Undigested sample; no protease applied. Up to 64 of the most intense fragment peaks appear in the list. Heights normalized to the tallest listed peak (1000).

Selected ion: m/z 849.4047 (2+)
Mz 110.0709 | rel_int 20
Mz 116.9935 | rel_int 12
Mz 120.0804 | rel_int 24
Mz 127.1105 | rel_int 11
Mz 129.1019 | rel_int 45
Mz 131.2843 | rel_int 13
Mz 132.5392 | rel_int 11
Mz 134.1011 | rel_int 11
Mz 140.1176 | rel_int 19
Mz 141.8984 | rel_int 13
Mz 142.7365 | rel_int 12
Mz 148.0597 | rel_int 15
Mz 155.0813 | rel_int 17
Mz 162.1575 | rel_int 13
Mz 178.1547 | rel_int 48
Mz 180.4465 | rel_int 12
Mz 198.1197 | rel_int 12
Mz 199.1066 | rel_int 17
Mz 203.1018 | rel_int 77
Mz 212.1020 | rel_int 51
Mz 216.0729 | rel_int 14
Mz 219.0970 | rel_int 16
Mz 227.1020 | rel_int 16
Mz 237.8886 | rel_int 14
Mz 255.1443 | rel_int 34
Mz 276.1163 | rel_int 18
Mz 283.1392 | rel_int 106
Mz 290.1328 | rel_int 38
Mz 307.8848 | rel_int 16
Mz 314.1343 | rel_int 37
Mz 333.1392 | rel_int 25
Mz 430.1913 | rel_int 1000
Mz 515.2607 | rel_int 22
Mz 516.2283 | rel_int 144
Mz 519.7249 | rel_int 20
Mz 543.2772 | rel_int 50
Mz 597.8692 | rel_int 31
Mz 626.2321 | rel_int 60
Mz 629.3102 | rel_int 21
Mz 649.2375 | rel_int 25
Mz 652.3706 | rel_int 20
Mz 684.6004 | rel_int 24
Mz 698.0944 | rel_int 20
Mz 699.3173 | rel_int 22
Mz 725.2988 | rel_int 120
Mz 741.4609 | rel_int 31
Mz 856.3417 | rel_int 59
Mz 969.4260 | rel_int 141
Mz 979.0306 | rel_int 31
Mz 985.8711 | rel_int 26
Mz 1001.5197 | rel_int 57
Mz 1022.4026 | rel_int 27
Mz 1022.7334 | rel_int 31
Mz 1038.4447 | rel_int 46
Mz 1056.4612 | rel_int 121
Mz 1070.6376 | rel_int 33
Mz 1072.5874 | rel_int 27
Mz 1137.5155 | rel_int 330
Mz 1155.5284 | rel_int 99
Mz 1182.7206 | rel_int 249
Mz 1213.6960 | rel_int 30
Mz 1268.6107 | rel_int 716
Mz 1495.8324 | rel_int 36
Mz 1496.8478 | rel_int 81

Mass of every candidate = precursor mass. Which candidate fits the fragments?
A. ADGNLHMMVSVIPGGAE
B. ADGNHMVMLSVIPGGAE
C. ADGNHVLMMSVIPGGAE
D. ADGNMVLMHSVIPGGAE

B: ADGNHMVMLSVIPGGAE.

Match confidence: 99%
Fragment ions:
m/z 148.0597: y1
m/z 219.0970: y2
m/z 276.1163: y3
m/z 333.1392: y4
m/z 430.1913: y5
m/z 543.2772: y6
m/z 626.2321: b6
m/z 725.2988: b7
m/z 856.3417: b8
m/z 969.4260: b9
m/z 1056.4612: b10
m/z 1155.5284: b11
m/z 1268.6107: b12
m/z 1038.4447: b10-H2O
m/z 519.7249: b10-H2O^2
m/z 1137.5155: b11-H2O
m/z 155.0813: int PG
m/z 212.1020: int PGG
m/z 283.1392: int PGGA
m/z 110.0709: immonium H